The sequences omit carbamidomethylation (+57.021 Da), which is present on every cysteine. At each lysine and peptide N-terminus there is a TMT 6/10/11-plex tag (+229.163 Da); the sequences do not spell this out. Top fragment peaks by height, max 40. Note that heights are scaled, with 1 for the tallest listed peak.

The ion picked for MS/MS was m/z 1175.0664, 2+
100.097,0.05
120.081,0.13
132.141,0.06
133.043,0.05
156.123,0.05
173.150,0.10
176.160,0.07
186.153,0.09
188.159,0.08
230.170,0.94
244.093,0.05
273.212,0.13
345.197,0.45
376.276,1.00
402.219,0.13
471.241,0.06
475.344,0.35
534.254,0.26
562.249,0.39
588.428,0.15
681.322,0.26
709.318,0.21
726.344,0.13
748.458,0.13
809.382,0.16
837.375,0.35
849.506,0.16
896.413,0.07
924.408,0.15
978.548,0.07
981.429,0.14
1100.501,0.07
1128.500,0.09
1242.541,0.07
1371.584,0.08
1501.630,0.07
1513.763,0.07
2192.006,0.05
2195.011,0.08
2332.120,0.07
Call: DGCFQSGFNEETCLVK (0.99)
Modifications: only the fixed ones
Bonds covered: 15 of 15
Observed mass: 2348.118 Da
Order not fixed by the main ion series: none
Explained peaks:
100.097,0.05 (?)
120.081,0.13 (imm F)
132.141,0.06 (?)
133.043,0.05 (imm C(cam))
156.123,0.05 (?)
173.150,0.10 (?)
176.160,0.07 (?)
186.153,0.09 (?)
188.159,0.08 (?)
230.170,0.94 (tag ion)
244.093,0.05 (internal NE)
273.212,0.13 (?)
345.197,0.45 (b(1))
376.276,1.00 (y(1))
402.219,0.13 (b(2))
471.241,0.06 (?)
475.344,0.35 (y(2))
534.254,0.26 (a(3))
562.249,0.39 (b(3))
588.428,0.15 (y(3))
681.322,0.26 (a(4))
709.318,0.21 (b(4))
726.344,0.13 (?)
748.458,0.13 (y(4))
809.382,0.16 (a(5))
837.375,0.35 (b(5))
849.506,0.16 (y(5))
896.413,0.07 (a(6))
924.408,0.15 (b(6))
978.548,0.07 (y(6))
981.429,0.14 (b(7))
1100.501,0.07 (a(8))
1128.500,0.09 (b(8))
1242.541,0.07 (b(9))
1371.584,0.08 (b(10))
1501.630,0.07 (?)
1513.763,0.07 (?)
2192.006,0.05 (?)
2195.011,0.08 (?)
2332.120,0.07 (?)

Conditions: Source species: Homo sapiens. Conditions of this sample: material: secretome (cell culture supernatant). Digestion: trypsin. MS/MS acquired on Q Exactive.